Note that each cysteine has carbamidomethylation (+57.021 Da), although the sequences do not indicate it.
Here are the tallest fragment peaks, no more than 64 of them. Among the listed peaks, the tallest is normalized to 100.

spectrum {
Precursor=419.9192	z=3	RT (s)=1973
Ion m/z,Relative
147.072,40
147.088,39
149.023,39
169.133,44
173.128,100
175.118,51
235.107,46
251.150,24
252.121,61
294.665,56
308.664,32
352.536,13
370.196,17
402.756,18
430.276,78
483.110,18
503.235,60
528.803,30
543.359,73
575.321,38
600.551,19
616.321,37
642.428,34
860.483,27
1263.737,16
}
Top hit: HLHDIVLGVVR (confidence 0.99)
Mods: none
Formula: C57H96N18O14
Theoretical neutral mass: 1256.7353 Da
Mass error: +0.3 ppm
Explained intensity: 46%
Bond coverage: 6 of 10
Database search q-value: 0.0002
Organism: Mycolicibacterium smegmatis
Measured neutral mass: 1256.736 Da
Order not fixed by the main ion series: H1-L2, H3-D4, G8-V10
Peak identities: 175.118 = y1; 251.150 = b2; 252.121 = b4++; 308.664 = b5++; 370.196 = b3-H2O; 430.276 = y4; 503.235 = b4; 543.359 = y5; 616.321 = b5; 642.428 = y6

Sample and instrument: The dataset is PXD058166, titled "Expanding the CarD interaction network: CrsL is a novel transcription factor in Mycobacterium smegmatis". Sampled organism(s): Mycolicibacterium smegmatis. Sample conditions: material: cells; genotype: wild type (untagged); time: stationary phase (24 h); medium: Middlebrook 7H9 with 0.2% glycerol and 0.05% Tween 80; extract: anti-FLAG immunoprecipitation eluate. Digested with trypsin. Peptides were fragmented with HCD and the spectra were recorded on Orbitrap Fusion Lumos.